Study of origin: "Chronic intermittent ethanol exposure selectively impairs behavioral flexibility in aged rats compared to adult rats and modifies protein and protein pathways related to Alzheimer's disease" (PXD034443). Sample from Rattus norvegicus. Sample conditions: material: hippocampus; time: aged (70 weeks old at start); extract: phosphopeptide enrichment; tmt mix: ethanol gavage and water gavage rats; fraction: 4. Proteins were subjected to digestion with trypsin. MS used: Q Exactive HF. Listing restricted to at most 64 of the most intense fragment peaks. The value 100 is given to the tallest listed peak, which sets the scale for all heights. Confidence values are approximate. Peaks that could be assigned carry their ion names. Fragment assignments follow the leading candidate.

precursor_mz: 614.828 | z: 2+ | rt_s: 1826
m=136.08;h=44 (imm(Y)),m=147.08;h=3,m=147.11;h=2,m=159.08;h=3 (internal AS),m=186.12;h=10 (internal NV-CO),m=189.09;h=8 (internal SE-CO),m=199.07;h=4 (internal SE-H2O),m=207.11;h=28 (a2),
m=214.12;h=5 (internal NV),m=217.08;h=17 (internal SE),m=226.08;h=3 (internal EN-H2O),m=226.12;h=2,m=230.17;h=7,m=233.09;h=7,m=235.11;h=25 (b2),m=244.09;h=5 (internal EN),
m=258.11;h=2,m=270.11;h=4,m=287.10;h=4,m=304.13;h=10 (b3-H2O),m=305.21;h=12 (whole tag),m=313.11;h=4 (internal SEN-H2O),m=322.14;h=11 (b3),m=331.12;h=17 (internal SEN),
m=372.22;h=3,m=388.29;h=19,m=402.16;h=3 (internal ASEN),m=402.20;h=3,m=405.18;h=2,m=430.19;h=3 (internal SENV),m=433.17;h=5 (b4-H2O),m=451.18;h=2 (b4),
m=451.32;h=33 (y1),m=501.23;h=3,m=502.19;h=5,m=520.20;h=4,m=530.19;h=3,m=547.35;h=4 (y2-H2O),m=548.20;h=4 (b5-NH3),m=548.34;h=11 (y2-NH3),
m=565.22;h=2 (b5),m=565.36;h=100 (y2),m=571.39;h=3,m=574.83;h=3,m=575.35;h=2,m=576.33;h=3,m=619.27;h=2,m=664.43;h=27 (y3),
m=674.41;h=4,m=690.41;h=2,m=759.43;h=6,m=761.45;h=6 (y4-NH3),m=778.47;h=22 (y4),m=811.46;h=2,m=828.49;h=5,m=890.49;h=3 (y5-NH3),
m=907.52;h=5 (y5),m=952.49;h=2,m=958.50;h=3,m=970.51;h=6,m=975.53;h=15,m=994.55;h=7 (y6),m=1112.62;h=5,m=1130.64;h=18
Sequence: YASENVNK[TMTpro], 99%
Formula: C47[13C]7H86N12[15N]2O18; Theoretical neutral mass: 1227.6420 Da; Explained intensity: 74%; Backbone bonds with an ion: 6 of 7; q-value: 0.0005; Measured neutral mass: 1227.641 Da; Residues whose order the peaks leave open: Y1-A2